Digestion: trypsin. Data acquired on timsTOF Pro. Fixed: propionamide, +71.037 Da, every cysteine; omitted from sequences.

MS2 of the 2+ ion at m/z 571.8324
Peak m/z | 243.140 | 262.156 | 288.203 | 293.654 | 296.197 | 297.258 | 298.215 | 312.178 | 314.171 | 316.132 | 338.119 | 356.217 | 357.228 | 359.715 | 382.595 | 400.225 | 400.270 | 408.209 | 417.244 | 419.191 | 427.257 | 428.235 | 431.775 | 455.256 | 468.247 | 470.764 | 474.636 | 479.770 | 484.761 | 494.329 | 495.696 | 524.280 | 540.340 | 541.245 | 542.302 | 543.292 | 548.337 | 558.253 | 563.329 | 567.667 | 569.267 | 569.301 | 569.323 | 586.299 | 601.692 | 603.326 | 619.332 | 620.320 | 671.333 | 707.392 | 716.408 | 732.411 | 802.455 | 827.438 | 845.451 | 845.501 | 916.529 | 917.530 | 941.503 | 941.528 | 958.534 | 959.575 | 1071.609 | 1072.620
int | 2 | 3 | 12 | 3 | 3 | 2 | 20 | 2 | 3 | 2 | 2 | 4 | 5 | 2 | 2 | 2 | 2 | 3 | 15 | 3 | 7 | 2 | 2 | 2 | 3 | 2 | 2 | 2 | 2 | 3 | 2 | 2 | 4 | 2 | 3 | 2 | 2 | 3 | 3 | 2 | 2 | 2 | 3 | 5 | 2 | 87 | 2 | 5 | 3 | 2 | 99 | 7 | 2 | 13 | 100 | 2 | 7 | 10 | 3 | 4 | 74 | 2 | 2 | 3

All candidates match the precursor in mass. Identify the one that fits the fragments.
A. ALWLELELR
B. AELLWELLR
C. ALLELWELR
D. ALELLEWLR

C - ALLELWELR. Count of matched b and y ions: 5 for A, 5 for B, 11 for C and 9 for D.

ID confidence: very high, 99%
Matched peaks:
y6	845.451
y5	716.408
y4	603.326
y7	958.534
b3	298.215
y3	417.244
y6-H2O	827.438
y2	288.203
b4	427.257
y4-NH3	586.299
LLE internal	356.217
b5	540.340
y7-NH3	941.503
y4-NH3^2	293.654
ELWE internal	558.253
y3-NH3	400.225
y8	1071.609
y7-H2O^2	470.764
WE internal	316.132
y7^2	479.770